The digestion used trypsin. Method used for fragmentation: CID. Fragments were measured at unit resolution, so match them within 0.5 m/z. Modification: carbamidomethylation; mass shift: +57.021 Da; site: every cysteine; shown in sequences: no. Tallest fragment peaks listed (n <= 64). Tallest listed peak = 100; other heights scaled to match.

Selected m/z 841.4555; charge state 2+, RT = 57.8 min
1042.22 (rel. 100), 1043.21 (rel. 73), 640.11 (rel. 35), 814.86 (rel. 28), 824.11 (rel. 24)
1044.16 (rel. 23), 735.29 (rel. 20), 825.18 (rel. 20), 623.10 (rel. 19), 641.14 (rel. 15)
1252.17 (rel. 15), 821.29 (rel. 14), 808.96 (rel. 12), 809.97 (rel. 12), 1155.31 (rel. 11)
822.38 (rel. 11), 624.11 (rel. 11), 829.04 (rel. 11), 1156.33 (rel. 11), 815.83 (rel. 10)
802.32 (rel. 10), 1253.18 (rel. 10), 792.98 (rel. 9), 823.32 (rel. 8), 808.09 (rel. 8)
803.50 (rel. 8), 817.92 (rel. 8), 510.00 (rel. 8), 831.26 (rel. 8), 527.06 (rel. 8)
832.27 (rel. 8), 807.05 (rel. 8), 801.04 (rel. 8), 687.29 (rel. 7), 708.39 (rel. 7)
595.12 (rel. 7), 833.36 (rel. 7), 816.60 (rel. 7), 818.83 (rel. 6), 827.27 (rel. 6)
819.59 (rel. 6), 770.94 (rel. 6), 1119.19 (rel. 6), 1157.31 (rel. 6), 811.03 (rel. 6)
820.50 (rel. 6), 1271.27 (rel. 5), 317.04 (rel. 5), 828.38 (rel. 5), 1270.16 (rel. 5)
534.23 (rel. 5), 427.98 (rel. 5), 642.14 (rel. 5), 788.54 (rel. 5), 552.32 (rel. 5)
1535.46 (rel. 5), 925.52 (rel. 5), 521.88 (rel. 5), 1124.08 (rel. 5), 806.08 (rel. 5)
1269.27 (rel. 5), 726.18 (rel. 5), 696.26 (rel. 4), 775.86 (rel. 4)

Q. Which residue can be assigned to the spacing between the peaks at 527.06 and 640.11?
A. Between the peaks lies a gap of 113.05, matching leucine or isoleucine (L/I), for which the residue mass is 113.08.

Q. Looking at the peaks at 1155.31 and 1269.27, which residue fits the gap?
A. The difference is 113.96, which corresponds to asparagine (N), residue mass 114.04.

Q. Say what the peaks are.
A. 317.04 -> y(3), 427.98 -> y(4)-NH3, 510.00 -> b(5)-NH3, 527.06 -> b(5), 623.10 -> b(6)-NH3, 640.11 -> b(6), 641.14 -> b(6) 13C, 687.29 -> y(6), 735.29 -> y(13)²⁺, 1042.22 -> y(9), 1043.21 -> y(9) 13C, 1155.31 -> y(10), 1269.27 -> y(11), 1535.46 -> b(14)

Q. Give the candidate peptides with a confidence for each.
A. VIAENLPEEEIQGLK (prob. 0.99)

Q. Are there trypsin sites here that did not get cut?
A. There are none.

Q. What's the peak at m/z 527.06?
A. What appears at m/z 527.06 is b(5), namely the first 5 residues (VIAEN), charge 1+.

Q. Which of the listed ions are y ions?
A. y3, y6, y9, y10, y11 and y13.